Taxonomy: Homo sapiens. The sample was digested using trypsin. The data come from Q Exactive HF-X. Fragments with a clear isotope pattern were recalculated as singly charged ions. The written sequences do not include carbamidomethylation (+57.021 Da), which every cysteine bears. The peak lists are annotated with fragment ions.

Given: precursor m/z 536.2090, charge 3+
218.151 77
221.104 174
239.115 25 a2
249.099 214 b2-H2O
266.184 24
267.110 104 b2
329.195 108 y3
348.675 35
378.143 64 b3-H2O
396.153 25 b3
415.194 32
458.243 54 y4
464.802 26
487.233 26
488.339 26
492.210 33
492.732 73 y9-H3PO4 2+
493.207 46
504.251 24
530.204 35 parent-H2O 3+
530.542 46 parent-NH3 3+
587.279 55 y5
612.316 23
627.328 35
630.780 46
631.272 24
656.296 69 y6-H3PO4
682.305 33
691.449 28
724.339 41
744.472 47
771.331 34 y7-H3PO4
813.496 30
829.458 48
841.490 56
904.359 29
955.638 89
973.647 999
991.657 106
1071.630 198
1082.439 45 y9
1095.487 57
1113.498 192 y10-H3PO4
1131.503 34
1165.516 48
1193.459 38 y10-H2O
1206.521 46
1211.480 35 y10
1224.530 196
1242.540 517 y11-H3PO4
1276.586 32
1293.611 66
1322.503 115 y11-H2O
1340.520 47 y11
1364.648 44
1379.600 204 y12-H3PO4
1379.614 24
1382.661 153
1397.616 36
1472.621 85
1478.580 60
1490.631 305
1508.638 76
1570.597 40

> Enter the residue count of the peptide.
13 residues in total.

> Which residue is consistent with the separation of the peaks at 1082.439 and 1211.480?
The spacing comes out at 129.041. That corresponds to glutamate (E), residue mass 129.043.

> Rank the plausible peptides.
EHEEGRDS(ph)EEGPR (near certain, 99%)

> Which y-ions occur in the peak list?
y3, y4, y5, y9, y10 and y11.

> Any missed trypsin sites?
1 found, after R6.

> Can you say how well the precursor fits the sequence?
Taking 536.2092 as the calculated m/z, the error equals -0.3 ppm.